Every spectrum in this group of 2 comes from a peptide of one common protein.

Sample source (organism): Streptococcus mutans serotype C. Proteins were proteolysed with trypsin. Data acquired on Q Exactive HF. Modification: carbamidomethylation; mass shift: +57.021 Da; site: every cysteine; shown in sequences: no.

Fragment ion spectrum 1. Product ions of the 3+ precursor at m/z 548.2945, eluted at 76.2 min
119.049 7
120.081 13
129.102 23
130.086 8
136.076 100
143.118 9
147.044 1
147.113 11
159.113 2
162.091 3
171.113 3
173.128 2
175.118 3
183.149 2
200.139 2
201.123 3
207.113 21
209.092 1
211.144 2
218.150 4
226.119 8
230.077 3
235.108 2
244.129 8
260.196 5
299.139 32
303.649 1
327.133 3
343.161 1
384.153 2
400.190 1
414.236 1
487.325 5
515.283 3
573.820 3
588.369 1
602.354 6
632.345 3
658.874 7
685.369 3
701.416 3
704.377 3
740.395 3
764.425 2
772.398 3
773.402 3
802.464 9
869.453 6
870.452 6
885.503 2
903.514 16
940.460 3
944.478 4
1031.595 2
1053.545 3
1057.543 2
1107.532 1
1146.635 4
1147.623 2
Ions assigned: y1-H2O = 129.102 | y1-NH3 = 130.086 | immonium Y = 136.076 | int(GI-CO) = 143.118 | y1 = 147.113 | int(GI) = 171.113 | int(TV-CO) = 173.128 | int(TV) = 201.123 | int(DN) = 230.077 | int(DK) = 244.129 | y2 = 260.196 | a2 = 299.139 | b2 = 327.133 | int(DNL) = 343.161 | b3 = 384.153 | int(GIDK) = 414.236 | y4 = 487.325 | y10++ = 573.820 | y5 = 602.354 | y12++ = 658.874 | y6 = 701.416 | y13++ = 740.395 | y7 = 802.464 | y8-H2O = 885.503 | y8 = 903.514 | y9 = 1031.595 | y10 = 1146.635
Shortlist:
* YYGIDKTTVDNLLK	99%

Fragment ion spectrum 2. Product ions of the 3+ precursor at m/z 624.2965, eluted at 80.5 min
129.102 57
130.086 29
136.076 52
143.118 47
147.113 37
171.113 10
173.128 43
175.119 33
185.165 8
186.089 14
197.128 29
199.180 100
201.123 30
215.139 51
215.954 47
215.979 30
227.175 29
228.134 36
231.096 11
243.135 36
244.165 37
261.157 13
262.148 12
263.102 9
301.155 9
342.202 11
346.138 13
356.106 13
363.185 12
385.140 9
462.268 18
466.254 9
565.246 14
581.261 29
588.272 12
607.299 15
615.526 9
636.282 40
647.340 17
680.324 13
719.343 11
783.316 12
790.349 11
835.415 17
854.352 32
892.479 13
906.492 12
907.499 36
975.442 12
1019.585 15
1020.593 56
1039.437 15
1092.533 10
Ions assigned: y1-H2O = 129.102 | y1-NH3 = 130.086 | y1 = 147.113 | a2 = 199.180 | b2 = 227.175 | y4-NH3++ = 231.096 | b3 = 342.202 | y3 = 363.185 | y5 = 565.246 | y6 = 636.282 | y7 = 783.316 | y8 = 854.352 | y10-CH4SO = 975.442 | y10 = 1039.437
Shortlist:
* ILDFTELGQAM[Oxidation]ASDSEK	99%

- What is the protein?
  ABC transporter ATP-binding protein (IGS65_006010, A0AAX1K0F5).

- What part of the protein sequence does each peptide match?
  YYGIDKTTVDNLLK (105-118), ILDFTELGQAMASDSEK (240-256).

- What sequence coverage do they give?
  11% of the protein: 31 of 281 residues.